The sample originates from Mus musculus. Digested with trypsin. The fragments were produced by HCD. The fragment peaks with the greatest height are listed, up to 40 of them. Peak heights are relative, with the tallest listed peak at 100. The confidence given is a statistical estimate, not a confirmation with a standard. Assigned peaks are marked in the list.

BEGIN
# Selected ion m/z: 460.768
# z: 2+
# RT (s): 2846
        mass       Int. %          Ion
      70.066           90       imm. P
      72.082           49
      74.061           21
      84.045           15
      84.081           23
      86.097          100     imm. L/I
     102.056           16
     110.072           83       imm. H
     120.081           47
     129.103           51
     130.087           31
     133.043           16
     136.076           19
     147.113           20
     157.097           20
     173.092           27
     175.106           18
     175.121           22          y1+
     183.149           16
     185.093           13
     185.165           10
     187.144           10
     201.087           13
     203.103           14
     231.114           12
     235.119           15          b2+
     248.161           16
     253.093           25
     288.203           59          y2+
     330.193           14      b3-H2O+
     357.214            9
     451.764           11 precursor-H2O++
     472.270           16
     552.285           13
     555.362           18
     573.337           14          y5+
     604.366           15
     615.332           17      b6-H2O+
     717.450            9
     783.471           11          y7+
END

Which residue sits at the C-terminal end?
R (arginine).

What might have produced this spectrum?
HPLLGDLR
Confidence: high
Runners-up: HPLIGDIR (very low)

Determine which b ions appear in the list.
b2.

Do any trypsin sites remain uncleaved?
Missed sites: 0.

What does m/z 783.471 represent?
It is y7+ at m/z 783.471: the last 7 residues (PLLGDLR), charge 1+.